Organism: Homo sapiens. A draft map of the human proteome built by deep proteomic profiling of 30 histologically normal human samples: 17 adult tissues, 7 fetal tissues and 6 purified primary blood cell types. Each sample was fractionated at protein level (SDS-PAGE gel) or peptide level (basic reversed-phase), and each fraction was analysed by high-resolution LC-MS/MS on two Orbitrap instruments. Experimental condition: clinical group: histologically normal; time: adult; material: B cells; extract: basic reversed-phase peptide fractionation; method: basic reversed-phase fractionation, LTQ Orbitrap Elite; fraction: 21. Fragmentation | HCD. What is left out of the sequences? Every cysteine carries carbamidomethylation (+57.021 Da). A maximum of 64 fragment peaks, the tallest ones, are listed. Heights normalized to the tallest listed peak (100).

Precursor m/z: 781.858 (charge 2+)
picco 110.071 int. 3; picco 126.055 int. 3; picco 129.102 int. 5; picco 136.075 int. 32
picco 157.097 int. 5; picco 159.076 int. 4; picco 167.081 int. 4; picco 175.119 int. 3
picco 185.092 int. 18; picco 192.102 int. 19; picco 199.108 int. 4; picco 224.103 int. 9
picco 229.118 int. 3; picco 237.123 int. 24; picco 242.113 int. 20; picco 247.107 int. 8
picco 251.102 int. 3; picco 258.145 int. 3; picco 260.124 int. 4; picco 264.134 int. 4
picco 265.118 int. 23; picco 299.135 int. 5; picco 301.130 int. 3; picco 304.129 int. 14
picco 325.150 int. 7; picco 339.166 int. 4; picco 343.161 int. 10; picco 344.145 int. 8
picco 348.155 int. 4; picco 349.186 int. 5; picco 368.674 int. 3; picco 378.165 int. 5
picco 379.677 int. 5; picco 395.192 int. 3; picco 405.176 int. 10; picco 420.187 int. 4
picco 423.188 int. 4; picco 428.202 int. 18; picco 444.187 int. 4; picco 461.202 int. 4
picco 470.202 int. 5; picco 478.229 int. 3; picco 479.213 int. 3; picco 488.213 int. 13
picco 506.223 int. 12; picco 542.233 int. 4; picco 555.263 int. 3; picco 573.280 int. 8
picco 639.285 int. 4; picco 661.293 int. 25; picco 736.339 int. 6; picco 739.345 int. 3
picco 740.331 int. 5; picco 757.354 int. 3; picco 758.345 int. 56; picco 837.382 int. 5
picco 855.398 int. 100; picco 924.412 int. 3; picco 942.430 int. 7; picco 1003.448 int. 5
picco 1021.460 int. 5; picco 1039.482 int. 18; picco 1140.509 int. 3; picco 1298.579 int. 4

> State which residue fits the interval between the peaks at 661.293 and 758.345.
Gap: 97.052 | Match: proline (P) | Residue mass: 97.053

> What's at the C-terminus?
The residue is threonine (T).

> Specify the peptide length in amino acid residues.
The peptide is 15 residues long.

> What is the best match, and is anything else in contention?
YTGTTPSPPPGSHYT
Match confidence: near certain, 99%

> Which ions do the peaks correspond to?
* 855.40 = y8
* 758.35 = y7
* 136.08 = Y immonium
* 661.29 = y6
* 237.12 = a2
* 265.12 = b2
* 242.11 = int(PGS)
* 185.09 = int(PS)
* 1039.48 = y10
* 428.20 = y8++
* 304.13 = b3-H2O
* 506.22 = b5-H2O
* 405.18 = b4-H2O
* 224.10 = int(PGS-H2O)
* 247.11 = b2-H2O
* 573.28 = int(PPPGSH)
* 942.43 = y9
* 740.33 = y7-H2O
* 157.10 = int(PS-CO)
* 837.38 = y8-H2O
* 379.68 = y7++
* 349.19 = int(PPPG)
* 167.08 = int(PS-H2O)
* 542.23 = int(PGSHY)
* 420.19 = y3
* 159.08 = int(TG)
* 199.11 = int(TP)
* 339.17 = int(PPGS)
* 423.19 = b4
* 260.12 = int(TGT)
* 639.29 = int(PPGSHY)
* 110.07 = H immonium
* 924.41 = y9-H2O
* 395.19 = a4
* 301.13 = int(HY)

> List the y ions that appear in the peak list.
y3, y6, y7, y8, y9 and y10.